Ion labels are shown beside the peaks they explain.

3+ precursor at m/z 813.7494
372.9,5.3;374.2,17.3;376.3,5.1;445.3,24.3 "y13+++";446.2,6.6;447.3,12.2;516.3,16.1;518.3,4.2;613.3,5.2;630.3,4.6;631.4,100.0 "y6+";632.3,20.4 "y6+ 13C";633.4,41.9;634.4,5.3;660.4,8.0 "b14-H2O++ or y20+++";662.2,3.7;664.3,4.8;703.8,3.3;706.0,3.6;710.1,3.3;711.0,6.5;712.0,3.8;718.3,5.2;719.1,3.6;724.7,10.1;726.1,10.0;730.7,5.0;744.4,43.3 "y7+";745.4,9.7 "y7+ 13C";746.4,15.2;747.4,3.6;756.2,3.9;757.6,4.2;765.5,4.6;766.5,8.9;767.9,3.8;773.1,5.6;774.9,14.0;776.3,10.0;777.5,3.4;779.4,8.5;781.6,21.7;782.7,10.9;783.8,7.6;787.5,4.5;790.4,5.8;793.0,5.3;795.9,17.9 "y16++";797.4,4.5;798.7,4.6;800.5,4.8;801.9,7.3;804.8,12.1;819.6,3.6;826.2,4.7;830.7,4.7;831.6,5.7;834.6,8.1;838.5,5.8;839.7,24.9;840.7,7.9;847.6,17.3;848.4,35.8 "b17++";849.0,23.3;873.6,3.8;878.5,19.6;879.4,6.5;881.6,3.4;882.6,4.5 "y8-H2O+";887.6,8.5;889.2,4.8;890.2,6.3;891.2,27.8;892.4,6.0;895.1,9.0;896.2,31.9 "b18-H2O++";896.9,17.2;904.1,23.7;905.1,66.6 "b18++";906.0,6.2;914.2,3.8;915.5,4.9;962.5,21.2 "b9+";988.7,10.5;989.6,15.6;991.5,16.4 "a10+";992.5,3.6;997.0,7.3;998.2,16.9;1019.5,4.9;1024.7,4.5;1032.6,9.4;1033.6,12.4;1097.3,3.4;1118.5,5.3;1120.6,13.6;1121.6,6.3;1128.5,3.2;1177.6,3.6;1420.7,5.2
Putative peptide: HADHSSLTLGSGSSTTRLTQGIGR - 25%
Observed mass: 2438.226 Da

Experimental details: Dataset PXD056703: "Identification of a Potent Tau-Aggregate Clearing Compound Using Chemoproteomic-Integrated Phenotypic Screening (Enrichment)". The biological source of the sample is Homo sapiens. Sample details: strain: SH-SY5Y; material: cell lysate; extract: streptavidin enrichment of probe-labelled proteins. Protein cleavage by trypsin. Instrument = Orbitrap Fusion Lumos; fragmentation = CID. Fragments were measured at unit resolution, so match them within 0.5 m/z.